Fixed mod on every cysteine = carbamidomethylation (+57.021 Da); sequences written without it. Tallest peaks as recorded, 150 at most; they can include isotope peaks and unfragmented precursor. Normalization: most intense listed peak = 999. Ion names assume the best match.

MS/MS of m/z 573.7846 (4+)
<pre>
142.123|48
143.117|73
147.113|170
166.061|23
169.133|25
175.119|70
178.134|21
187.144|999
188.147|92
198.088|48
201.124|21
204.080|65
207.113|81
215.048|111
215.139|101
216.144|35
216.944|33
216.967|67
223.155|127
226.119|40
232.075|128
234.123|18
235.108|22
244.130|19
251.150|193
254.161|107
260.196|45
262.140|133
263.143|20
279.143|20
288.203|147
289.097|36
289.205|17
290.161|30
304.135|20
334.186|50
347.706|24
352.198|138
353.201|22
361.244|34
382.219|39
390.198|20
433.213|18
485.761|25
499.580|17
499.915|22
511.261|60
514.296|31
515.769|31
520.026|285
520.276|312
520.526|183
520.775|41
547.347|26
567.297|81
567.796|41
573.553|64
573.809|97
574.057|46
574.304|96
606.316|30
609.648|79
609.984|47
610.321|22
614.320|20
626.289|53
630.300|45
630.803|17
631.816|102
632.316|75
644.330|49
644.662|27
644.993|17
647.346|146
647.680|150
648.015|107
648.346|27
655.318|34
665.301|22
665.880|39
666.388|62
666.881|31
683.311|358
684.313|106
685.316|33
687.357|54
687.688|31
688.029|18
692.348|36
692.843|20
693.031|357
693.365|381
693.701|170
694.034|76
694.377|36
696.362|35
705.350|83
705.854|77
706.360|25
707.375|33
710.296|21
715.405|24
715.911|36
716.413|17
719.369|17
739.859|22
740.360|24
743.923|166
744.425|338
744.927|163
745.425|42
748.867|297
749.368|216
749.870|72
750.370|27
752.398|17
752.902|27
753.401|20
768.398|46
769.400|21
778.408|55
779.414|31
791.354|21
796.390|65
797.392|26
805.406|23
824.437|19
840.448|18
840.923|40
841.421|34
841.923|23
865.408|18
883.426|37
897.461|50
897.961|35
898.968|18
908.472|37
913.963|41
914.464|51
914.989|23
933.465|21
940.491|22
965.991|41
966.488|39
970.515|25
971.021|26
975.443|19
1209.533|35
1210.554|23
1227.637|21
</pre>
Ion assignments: 175.119 is y1 | 288.203 is y2 | 514.296 is y4 | 970.515 is y7 | 485.761 is y7++ | 567.297 is y8++ | 631.816 is y9++ | 705.350 is y10++ | 748.867 is y11++ | 499.580 is y11+++ | 805.406 is y12++ | 254.161 is b2 | 382.219 is b3 | 511.261 is b4 | 626.289 is b5 | 683.311 is b6 | 796.390 is b7 | 883.426 is b8 | 739.859 is y11-H2O++ | 740.360 is y11-NH3++ | 665.301 is b6-H2O | 865.408 is b8-H2O | 433.213 is b8-H2O++ | 655.318 is a6 | 768.398 is a7 | 289.205 is y2 isotope | 499.915 is y11+++ isotope | 567.796 is y8++ isotope | 632.316 is y9++ isotope | 684.313 is b6 isotope | 685.316 is b6 2nd isotope | 705.854 is y10++ isotope | 706.360 is y10++ 2nd isotope | 749.368 is y11++ isotope | 749.870 is y11++ 2nd isotope | 750.370 is y11++ 3rd isotope | 769.400 is a7 isotope | 797.392 is b7 isotope
Best hit: RPQEDGISFEYHRYPELR - confident, 99%
Formula: C102H150N30O31
Precursor mass error: +0.4 ppm
Cleavages seen: 13 of 17
Protein: Carboxypeptidase E (CPE, P04836)
Position in protein: 42-59
Order not shown by the fragments: R1-P2, H12-Y14, P15-E16
Probable second peptide in the scan: ACGVSRPVIACSVTIK [z=3] - 147.113 is y1 | 232.075 is b2 | 260.196 is y2 | 289.097 is b3 | 361.244 is y3 | 547.347 is y5 | 707.375 is y6 | 778.408 is y7

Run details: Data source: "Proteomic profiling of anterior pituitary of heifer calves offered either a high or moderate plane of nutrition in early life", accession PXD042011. The sample is from Bos taurus. Sample details: material: anterior pituitary; time: 21 weeks of age. Cleavage enzyme: trypsin. Setup: Q Exactive HF, HCD.